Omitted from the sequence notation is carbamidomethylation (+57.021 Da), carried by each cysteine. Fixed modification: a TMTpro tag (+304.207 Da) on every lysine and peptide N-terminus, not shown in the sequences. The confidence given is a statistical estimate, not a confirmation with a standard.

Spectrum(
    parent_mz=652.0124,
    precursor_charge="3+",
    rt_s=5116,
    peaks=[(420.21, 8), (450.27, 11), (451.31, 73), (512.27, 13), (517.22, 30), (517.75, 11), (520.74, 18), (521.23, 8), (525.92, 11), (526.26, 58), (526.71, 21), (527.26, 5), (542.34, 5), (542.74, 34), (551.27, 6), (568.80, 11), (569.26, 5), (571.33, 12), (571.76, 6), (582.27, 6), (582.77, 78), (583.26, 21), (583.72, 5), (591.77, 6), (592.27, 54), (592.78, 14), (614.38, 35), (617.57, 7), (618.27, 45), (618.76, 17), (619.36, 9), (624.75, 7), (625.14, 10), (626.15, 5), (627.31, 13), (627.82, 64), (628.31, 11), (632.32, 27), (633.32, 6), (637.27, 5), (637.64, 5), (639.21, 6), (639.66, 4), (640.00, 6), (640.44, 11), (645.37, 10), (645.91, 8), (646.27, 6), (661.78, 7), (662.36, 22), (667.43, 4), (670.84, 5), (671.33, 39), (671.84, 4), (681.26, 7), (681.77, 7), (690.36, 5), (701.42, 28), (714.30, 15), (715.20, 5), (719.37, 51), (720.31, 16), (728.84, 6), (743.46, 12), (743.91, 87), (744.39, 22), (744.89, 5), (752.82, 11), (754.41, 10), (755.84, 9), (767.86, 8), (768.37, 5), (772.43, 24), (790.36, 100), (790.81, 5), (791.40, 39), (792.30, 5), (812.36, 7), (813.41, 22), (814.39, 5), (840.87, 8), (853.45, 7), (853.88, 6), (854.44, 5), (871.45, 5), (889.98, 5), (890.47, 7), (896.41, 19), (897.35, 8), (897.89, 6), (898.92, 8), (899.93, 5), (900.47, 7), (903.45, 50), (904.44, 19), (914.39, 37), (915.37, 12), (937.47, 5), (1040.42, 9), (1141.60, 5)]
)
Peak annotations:
790.36 → y(8)+
582.77 → b(7)++
526.26 → b(6)++
719.37 → y(7)+
903.45 → y(9)+
618.27 → b(8)++
914.39 → b(5)+
614.38 → y(6)-H2O+
632.32 → y(6)+
813.41 → b(4)+
896.41 → b(5)-H2O+
904.44 → y(9)+ isotope
520.74 → y(10)++
720.31 → y(7)+ isotope
714.30 → b(3)+
571.33 → y(11)++
915.37 → b(5)+ isotope
1040.42 → y(10)+
755.84 → b(11)++
420.21 → b(1)+
767.86 → y(14)++
897.35 → b(5)-H2O+ isotope
840.87 → b(13)++
661.78 → b(9)++
812.36 → b(12)++
890.47 → b(14)++
633.32 → y(6)+ isotope
551.27 → b(2)+
715.20 → b(3)+ isotope
1141.60 → y(11)+
814.39 → b(4)+ isotope
690.36 → b(10)++
ID: DMYVTHLASGMLGVR, 99%
Mods: only the fixed ones
Elemental formula: C79[13C]7H141N21[15N]2O24S2
Calculated mass: 1953.0137 Da
Mass error: +0.9 ppm
Intensity explained: 43%
Bonds covered: 14 of 14
Measured neutral mass: 1953.015 Da
Order not fixed by the main ion series: none

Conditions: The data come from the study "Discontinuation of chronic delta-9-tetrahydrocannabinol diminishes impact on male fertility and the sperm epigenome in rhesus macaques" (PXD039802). Sample source (organism): Macaca mulatta. Sample details: run type: fraction series; material: seminal fluid; mixed conditions: pre-THC, moderate THC, heavy THC and post-discontinuation samples plus pooled reference. The proteins underwent trypsin digestion. For these measurements the instrument was Orbitrap Fusion. Low-resolution MS/MS; allow 0.5 m/z on fragment masses.